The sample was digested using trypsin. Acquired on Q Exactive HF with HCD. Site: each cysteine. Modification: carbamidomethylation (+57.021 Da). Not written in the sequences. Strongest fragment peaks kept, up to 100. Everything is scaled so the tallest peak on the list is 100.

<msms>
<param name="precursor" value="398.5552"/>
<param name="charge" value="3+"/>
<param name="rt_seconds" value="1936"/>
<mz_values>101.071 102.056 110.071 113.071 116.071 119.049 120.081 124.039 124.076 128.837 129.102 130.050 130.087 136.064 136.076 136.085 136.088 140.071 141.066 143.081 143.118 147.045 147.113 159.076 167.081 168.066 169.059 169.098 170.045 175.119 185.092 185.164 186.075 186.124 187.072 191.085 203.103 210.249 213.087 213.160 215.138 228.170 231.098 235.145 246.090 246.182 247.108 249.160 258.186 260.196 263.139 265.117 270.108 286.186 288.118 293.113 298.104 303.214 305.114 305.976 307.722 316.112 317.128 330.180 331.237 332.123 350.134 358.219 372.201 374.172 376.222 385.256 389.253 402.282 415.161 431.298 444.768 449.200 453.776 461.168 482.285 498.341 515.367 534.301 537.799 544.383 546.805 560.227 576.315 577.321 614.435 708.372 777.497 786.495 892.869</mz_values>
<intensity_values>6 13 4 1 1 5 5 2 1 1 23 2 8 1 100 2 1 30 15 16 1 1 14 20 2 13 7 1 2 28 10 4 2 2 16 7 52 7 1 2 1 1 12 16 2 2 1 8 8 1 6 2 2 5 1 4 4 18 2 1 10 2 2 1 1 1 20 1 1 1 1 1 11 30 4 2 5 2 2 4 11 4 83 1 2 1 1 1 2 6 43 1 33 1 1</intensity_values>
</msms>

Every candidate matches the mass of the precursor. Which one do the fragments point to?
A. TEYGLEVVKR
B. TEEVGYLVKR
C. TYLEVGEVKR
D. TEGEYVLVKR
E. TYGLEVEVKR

Option D, TEGEYVLVKR.

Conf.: near certain
Marked peaks: 102.06 -> imm(E), 136.08 -> imm(Y), 159.08 -> internal EG-CO, 169.06 -> internal EG-H2O, 175.12 -> y1, 185.16 -> internal VL-CO, 187.07 -> internal EG, 203.10 -> a2, 213.09 -> b2-H2O, 213.16 -> internal VL, 228.17 -> internal VK, 231.10 -> b2, 235.15 -> internal YV-CO, 258.19 -> y4++, 263.14 -> internal YV, 265.12 -> internal EY-CO, 270.11 -> b3-H2O, 286.19 -> y2-NH3, 288.12 -> b3, 293.11 -> internal EY, 298.10 -> internal EGE-H2O, 303.21 -> y2, 307.72 -> y5++, 316.11 -> internal EGE, 332.12 -> internal GEY-H2O, 350.13 -> internal GEY, 376.22 -> internal YVL, 385.26 -> y3-NH3, 389.25 -> y6++, 402.28 -> y3, 444.77 -> y7-H2O++, 449.20 -> internal GEYV, 453.78 -> y7++, 482.29 -> y8++, 498.34 -> y4-NH3, 515.37 -> y4, 537.80 -> y9-H2O++, 546.81 -> y9++, 614.44 -> y5, 777.50 -> y6